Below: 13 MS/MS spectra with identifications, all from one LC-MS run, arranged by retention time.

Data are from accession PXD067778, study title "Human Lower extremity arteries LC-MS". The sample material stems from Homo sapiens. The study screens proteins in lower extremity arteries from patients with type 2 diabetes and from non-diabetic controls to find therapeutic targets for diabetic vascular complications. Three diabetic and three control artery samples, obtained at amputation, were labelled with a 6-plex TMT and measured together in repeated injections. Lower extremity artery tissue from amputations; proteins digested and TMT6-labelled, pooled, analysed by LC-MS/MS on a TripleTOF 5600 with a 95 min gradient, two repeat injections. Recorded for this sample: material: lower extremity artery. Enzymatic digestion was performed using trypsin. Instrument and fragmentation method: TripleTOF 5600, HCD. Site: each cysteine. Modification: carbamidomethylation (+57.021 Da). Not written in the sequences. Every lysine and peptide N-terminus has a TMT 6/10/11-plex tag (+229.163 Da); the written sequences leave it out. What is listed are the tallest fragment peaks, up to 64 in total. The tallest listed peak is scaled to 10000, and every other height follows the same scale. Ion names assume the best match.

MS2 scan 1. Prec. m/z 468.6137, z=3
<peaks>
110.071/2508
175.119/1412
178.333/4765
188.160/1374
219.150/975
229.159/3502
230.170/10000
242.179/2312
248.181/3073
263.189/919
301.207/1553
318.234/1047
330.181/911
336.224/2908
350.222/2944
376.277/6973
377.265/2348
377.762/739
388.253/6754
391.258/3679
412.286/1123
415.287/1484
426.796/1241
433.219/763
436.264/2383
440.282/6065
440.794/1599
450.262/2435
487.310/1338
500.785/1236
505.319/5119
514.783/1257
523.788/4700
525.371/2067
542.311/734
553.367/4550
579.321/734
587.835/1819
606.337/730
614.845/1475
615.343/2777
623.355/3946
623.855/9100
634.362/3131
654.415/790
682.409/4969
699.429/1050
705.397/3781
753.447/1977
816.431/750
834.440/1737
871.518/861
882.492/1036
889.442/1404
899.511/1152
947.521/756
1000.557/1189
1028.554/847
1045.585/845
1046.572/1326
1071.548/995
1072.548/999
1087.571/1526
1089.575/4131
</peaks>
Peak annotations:
376.277  y1
505.319  y2
634.362  y3
705.397  y4
834.440  y5
947.521  y6
301.207  b1
229.159  b2++
699.429  b4
350.222  b4++
899.511  b6
450.262  b6++
1028.554  b7
514.783  b7++
487.310  y2-H2O
816.431  y5-H2O
440.282  b2-NH3
553.367  b3-NH3
682.409  b4-NH3
753.447  b5-NH3
882.492  b6-NH3
871.518  a6
1000.557  a7
230.170  whole tag
Assignment: ARIEAEEK
Estimated probability: 99%
Elemental formula: C55[13C]8H108N14[15N]2O19
Error: +0.5 ppm
Bonds covered: 7 of 7
Protein's organism: Homo sapiens
Neutral mass: 1402.819 Da

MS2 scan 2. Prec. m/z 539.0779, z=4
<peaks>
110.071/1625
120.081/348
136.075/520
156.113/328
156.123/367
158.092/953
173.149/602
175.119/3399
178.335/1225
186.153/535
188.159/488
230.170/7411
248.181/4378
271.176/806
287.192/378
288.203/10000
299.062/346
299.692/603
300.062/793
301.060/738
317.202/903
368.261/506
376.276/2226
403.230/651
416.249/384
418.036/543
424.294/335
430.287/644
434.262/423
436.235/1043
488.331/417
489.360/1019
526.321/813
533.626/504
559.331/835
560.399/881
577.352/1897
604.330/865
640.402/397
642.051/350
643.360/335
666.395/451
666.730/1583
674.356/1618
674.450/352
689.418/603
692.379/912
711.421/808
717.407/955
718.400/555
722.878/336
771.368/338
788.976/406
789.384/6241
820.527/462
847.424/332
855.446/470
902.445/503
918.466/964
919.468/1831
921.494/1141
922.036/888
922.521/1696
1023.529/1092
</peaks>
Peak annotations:
376.276  y1
577.352  y4
692.379  y5
855.446  y6
1023.529  y8
416.249  b1
788.976  b7++
526.321  b7+++
136.075  imm(Y)
230.170  whole tag
Assignment: WKKPAYDGGSK
Estimated probability: 90%
Elemental formula: C89[13C]16H165N19[15N]4O24
Error: +0.4 ppm
Bonds covered: 6 of 10
Protein's organism: Homo sapiens
Neutral mass: 2152.282 Da
Probably mixed in: SLEDDIR (2+, m/z 538.79): y1 175.119, y2 288.203, y3 403.230, b2 430.287, b3 559.331, b4 674.356, b5 789.384

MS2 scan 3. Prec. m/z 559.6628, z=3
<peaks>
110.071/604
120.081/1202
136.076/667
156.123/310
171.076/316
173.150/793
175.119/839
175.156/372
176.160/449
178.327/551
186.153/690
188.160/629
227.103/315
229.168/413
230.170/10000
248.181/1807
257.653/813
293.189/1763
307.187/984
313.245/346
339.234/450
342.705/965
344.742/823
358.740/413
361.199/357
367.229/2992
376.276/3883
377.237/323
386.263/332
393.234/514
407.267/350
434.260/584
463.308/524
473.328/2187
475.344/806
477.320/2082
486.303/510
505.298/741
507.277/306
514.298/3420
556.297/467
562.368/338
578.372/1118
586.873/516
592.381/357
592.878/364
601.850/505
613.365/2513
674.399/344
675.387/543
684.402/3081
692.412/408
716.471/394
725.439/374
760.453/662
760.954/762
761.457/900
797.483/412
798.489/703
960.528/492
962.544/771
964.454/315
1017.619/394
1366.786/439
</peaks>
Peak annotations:
376.276  y1
477.320  y2
578.372  y3
692.412  y4
367.229  b1
514.298  b2
257.653  b2++
613.365  b3
307.187  b3++
684.402  b4
342.705  b4++
797.483  b5
674.399  y4-H2O
675.387  y4-NH3
339.234  a1
486.303  a2
110.071  imm(H)
120.081  imm(F)
230.170  whole tag
Assignment: HFVALSTNTTK
Estimated probability: 99%
Elemental formula: C70[13C]8H127N17[15N]2O21
Error: +0.2 ppm
Bonds covered: 9 of 10
Protein's organism: Homo sapiens
Neutral mass: 1675.967 Da

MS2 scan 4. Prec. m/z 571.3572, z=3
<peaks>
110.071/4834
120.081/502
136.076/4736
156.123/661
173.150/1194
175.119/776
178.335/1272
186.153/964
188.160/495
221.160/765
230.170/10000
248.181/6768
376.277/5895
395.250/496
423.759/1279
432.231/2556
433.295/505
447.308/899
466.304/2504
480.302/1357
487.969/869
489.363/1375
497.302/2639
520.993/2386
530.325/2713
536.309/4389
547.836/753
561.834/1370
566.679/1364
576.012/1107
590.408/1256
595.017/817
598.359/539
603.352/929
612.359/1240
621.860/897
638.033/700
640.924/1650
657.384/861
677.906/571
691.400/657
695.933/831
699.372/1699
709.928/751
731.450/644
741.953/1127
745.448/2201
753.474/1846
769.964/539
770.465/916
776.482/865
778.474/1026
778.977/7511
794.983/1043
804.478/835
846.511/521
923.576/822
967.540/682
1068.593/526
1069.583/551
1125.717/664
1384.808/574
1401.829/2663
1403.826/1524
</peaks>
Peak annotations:
376.277  y1
489.363  y2
590.408  y3
753.474  y4
923.576  y6
640.924  y7++
432.231  b2
395.250  b3++
846.511  b4
423.759  b4++
480.302  b5++
561.834  b6++
612.359  b7++
603.352  b7-H2O++
136.076  imm(Y)
230.170  whole tag
Assignment: SDKGIYTLK
Estimated probability: 99%
Elemental formula: C70[13C]12H137N14[15N]3O21
Error: +0.5 ppm
Bonds covered: 7 of 8
Protein's organism: Homo sapiens
Neutral mass: 1711.050 Da

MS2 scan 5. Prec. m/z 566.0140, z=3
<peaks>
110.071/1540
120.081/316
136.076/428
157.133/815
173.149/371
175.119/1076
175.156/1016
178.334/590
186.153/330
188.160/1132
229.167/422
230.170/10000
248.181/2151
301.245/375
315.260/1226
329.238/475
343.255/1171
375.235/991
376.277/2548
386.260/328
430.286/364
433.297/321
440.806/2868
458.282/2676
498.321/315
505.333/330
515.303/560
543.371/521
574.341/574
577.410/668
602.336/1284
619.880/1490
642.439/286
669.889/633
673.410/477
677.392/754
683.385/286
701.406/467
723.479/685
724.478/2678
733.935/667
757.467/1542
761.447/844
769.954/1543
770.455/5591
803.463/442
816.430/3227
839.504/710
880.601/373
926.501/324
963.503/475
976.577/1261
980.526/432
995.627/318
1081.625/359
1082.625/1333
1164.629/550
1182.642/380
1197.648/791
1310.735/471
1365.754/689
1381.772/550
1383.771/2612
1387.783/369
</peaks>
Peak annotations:
376.277  y1
880.601  y3
440.806  y3++
995.627  y4
498.321  y4++
619.880  y7++
677.392  y8++
343.255  b1
458.282  b2
515.303  b3
602.336  b4
701.406  b5
816.430  b6
963.503  b7
315.260  a1
430.286  a2
574.341  a4
673.410  a5
120.081  imm(F)
230.170  whole tag
Assignment: LDGSVDFKK
Estimated probability: 99%
Elemental formula: C69[13C]12H133N14[15N]3O21
Error: +1.5 ppm
Bonds covered: 8 of 8
Protein's organism: Homo sapiens
Neutral mass: 1695.020 Da

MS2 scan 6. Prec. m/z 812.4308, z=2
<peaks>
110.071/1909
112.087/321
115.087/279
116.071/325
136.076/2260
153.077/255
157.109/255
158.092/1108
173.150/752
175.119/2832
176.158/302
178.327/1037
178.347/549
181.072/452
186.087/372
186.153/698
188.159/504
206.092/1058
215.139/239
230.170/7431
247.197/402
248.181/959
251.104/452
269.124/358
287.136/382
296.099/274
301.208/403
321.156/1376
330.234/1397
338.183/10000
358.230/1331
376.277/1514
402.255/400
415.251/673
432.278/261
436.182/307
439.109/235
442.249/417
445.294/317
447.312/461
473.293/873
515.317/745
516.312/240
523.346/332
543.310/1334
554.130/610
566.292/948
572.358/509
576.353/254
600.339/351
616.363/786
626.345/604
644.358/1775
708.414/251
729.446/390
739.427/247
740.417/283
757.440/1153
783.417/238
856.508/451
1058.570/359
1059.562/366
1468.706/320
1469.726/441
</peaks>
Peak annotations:
175.119  y1
338.183  y2
566.292  y4
358.230  b1
415.251  b2
543.310  b3
644.358  b4
757.440  b5
856.508  b6
1058.570  b8
157.109  y1-H2O
158.092  y1-NH3
321.156  y2-NH3
436.182  y3-NH3
626.345  b4-H2O
739.427  b5-H2O
740.417  b5-NH3
330.234  a1
515.317  a3
616.363  a4
729.446  a5
186.087  GQ internal
215.139  TL internal
269.124  GQT-H2O internal
287.136  GQT internal
112.087  imm(R-NH3)
136.076  imm(Y)
230.170  whole tag
Assignment: QGQTLVSDIDYR
Estimated probability: 99%
Elemental formula: C67[13C]4H115N18[15N]O24
Error: +0.2 ppm
Bonds covered: 9 of 11
Protein's organism: Homo sapiens
Neutral mass: 1622.847 Da

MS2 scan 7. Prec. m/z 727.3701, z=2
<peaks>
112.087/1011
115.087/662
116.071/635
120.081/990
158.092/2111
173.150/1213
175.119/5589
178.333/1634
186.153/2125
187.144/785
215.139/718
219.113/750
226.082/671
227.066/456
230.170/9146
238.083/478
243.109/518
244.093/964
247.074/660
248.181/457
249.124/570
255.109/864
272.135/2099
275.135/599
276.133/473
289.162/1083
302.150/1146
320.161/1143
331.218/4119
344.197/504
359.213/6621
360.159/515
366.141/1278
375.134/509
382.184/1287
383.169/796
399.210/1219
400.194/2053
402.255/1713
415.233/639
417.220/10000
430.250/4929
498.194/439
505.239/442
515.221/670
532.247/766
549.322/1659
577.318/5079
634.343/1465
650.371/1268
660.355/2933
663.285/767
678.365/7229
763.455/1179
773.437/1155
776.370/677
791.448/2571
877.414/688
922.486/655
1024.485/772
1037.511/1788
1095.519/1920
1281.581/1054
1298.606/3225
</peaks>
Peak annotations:
175.119  y1
289.162  y2
417.220  y3
532.247  y4
663.285  y5
776.370  y6
877.414  y7
1024.485  y8
1095.519  y9
359.213  b1
430.250  b2
577.318  b3
678.365  b4
791.448  b5
922.486  b6
1037.511  b7
158.092  y1-NH3
272.135  y2-NH3
399.210  y3-H2O
400.194  y3-NH3
515.221  y4-NH3
660.355  b4-H2O
773.437  b5-H2O
331.218  a1
402.255  a2
549.322  a3
650.371  a4
763.455  a5
187.144  TI-CO internal
215.139  TI internal
219.113  AF internal
243.109  QN internal
244.093  DQ internal
247.074  MD internal
249.124  FT internal
302.150  AFT-H2O internal
320.161  AFT internal
360.159  IMD internal
375.134  MDQ internal
112.087  imm(R-NH3)
120.081  imm(F)
230.170  whole tag
Assignment: EAFTIMDQNR
Estimated probability: 99%
Elemental formula: C59[13C]4H101N16[15N]O20S
Error: +1.5 ppm
Bonds covered: 9 of 9
Neutral mass: 1452.726 Da

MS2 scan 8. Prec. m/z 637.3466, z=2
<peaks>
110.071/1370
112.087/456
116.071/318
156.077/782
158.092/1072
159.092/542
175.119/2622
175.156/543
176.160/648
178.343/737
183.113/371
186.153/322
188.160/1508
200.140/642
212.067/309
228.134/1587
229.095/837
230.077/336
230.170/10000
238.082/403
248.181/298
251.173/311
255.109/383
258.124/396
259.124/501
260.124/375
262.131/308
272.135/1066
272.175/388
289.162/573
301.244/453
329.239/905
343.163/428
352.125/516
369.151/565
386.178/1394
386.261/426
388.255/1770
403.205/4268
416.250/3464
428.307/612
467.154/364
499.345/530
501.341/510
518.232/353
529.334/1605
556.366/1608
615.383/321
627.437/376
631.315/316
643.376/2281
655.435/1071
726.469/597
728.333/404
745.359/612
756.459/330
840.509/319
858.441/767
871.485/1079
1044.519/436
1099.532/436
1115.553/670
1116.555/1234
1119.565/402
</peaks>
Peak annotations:
175.119  y1
289.162  y2
403.205  y3
518.232  y4
631.315  y5
745.359  y6
858.441  y7
416.250  b1
529.334  b2
643.376  b3
756.459  b4
871.485  b5
158.092  y1-NH3
272.135  y2-NH3
386.178  y3-NH3
728.333  y6-NH3
388.255  a1
501.341  a2
615.383  a3
200.140  IN-CO internal
228.134  IN internal
229.095  NN internal
230.077  DN internal
343.163  NLD internal
112.087  imm(R-NH3)
159.092  imm(W)
230.170  whole tag
Assignment: WINLDNNR
Estimated probability: 99%
Elemental formula: C53[13C]4H89N16[15N]O16
Error: +0.7 ppm
Bonds covered: 7 of 7
Protein's organism: Homo sapiens
Neutral mass: 1272.679 Da

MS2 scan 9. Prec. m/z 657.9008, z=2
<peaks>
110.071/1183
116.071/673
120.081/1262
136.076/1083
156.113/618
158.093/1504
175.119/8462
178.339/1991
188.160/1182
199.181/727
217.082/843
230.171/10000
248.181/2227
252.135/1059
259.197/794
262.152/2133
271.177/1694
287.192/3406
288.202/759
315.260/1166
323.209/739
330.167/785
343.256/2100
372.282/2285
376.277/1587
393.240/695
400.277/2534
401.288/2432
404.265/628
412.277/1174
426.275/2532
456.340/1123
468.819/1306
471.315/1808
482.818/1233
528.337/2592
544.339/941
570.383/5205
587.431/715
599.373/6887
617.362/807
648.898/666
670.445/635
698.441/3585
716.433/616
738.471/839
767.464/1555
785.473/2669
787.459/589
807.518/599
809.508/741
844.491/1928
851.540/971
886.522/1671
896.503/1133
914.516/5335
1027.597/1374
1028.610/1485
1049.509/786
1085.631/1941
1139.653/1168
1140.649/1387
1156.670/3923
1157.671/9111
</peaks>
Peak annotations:
175.119  y1
288.202  y2
401.288  y3
617.362  y5
716.433  y6
844.491  y8
1028.610  y10
287.192  b1
400.277  b2
471.315  b3
528.337  b4
599.373  b5
698.441  b6
785.473  b7
914.516  b8
1027.597  b9
158.093  y1-NH3
271.177  y2-NH3
767.464  b7-H2O
896.503  b8-H2O
259.197  a1
372.282  a2
670.445  a6
886.522  a8
648.898  prec-H2O++
217.082  SE internal
330.167  SEL internal
230.171  whole tag
Assignment: GLAGAVSELLR
Estimated probability: 99%
Elemental formula: C55[13C]4H104N15[15N]O17
Error: +0.0 ppm
Bonds covered: 10 of 10
Protein's organism: Homo sapiens
Neutral mass: 1313.787 Da

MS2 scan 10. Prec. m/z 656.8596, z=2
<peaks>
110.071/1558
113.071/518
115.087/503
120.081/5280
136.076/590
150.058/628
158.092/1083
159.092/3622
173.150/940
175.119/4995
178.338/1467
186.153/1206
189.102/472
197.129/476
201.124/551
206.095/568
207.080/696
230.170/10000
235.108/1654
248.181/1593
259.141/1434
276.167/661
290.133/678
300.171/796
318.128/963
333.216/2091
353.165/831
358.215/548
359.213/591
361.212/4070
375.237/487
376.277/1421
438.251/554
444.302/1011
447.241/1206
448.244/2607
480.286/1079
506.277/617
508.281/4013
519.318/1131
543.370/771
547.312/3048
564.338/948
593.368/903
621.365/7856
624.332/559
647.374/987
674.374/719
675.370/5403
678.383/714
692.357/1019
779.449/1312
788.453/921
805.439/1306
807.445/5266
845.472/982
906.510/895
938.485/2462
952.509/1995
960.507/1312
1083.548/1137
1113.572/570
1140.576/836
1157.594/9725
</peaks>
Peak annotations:
175.119  y1
276.167  y2
375.237  y3
506.277  y4
692.357  y5
805.439  y6
952.509  y7
361.212  b1
508.281  b2
621.365  b3
807.445  b4
938.485  b5
158.092  y1-NH3
259.141  y2-NH3
333.216  a1
480.286  a2
593.368  a3
779.449  a4
201.124  VT internal
290.133  WM-CO internal
300.171  LW internal
318.128  WM internal
447.241  FLW internal
120.081  imm(F)
159.092  imm(W)
230.170  whole tag
Assignment: MFLWMVTR
Estimated probability: 99%
Elemental formula: C59[13C]4H98N13[15N]O12S2
Error: +0.9 ppm
Bonds covered: 7 of 7
Neutral mass: 1311.705 Da

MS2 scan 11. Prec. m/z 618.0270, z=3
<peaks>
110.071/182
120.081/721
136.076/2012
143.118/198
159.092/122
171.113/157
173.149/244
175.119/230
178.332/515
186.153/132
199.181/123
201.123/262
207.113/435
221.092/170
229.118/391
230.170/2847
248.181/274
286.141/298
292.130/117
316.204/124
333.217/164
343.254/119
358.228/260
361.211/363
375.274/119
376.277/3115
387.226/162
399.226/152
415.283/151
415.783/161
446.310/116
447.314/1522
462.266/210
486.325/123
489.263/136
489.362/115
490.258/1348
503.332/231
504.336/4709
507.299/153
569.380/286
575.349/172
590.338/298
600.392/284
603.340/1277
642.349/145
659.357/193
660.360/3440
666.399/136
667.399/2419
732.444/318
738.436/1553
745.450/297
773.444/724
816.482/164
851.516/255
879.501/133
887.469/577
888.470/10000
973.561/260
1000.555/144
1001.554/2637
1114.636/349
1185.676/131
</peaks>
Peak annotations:
376.277  y1
447.314  y2
504.336  y3
667.399  y4
738.436  y5
851.516  y6
361.211  b1
490.258  b2
603.340  b3
660.360  b4
773.444  b5
888.470  b6
1001.554  b7
1114.636  b8
1185.676  b9
486.325  y3-H2O
642.349  b4-H2O
333.217  a1
575.349  a3
745.450  a5
973.561  a7
143.118  LG-CO internal
171.113  LG internal
201.123  ID-CO internal
221.092  YG internal
229.118  ID internal
286.141  GID internal
292.130  AYG internal
399.226  LGID internal
136.076  imm(Y)
230.170  whole tag
Assignment: MELGIDLLAYGAK
Estimated probability: 99%
Elemental formula: C79[13C]8H144N16[15N]2O23S
Error: +0.5 ppm
Bonds covered: 12 of 12
Protein's organism: Homo sapiens
Neutral mass: 1851.059 Da

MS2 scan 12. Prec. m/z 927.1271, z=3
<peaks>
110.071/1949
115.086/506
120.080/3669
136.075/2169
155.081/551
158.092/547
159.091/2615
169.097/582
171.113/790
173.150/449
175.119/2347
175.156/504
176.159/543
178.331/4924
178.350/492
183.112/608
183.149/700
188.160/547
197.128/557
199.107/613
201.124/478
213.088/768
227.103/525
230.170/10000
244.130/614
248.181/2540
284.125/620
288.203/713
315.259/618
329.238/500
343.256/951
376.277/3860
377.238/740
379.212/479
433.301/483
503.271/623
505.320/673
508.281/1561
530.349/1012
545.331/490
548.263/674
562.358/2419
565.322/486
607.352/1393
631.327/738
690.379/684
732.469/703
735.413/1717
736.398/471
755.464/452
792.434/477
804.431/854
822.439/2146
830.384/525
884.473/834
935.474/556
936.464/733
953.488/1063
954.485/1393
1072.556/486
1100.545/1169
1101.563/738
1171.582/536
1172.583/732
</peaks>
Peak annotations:
376.277  y1
562.358  y2
732.469  y4
377.238  b1
508.281  b2
607.352  b3
735.413  b4
822.439  b5
953.488  b6
1100.545  b7
1171.582  b8
545.331  y2-NH3
804.431  b5-H2O
935.474  b6-H2O
936.464  b6-NH3
1072.556  a7
120.080  imm(F)
159.091  imm(W)
230.170  whole tag
1172.583  b8 iso1
Assignment: FMVQSMFAPTDTSDMEAVWK
Estimated probability: 99%
Elemental formula: C119[13C]8H193N25[15N]2O36S3
Error: +4.4 ppm
Bonds covered: 11 of 19
Protein's organism: Homo sapiens
Neutral mass: 2778.359 Da

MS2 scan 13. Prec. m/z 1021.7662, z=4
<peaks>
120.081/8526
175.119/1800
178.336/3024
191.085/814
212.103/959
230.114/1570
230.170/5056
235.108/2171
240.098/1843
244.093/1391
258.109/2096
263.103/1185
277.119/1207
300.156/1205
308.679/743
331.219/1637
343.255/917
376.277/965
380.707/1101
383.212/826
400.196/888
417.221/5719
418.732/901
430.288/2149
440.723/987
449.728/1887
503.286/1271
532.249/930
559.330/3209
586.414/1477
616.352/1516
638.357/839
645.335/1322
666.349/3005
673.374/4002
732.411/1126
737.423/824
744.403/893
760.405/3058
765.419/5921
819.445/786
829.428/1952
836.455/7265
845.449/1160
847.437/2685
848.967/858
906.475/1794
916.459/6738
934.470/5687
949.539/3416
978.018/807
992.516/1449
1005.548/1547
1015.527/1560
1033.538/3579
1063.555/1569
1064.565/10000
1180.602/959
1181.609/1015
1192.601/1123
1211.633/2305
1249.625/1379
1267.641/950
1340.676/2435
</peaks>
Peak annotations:
175.119  y1
417.221  y3
532.249  y4
645.335  y5
744.403  y6
845.449  y7
992.516  y8
1063.555  y9
1192.601  y10
848.967  y12++
331.219  b1
430.288  b2
559.330  b3
616.352  b4
673.374  b5
760.405  b6
847.437  b7
934.470  b8
1033.538  b9
1180.602  b10
1267.641  b11
400.196  y3-NH3
829.428  b7-H2O
916.459  b8-H2O
1015.527  b9-H2O
1249.625  b11-H2O
732.411  a6
819.445  a7
906.475  a8
1005.548  a9
212.103  QT-H2O internal
230.114  QT internal
235.108  FS internal
240.098  QE-H2O internal
244.093  DQ internal
258.109  QE internal
263.103  FD internal
277.119  EF internal
120.081  imm(F)
230.170  whole tag
1181.609  b10 iso1
Assignment: TVEGGSSSVFSMFDQTQIQEFKEAFTVIDQNR
Estimated probability: 99%
Elemental formula: C174[13C]8H281N43[15N]2O59S
Error: +1.4 ppm
Bonds covered: 21 of 31
Protein's organism: Homo sapiens
Neutral mass: 4083.036 Da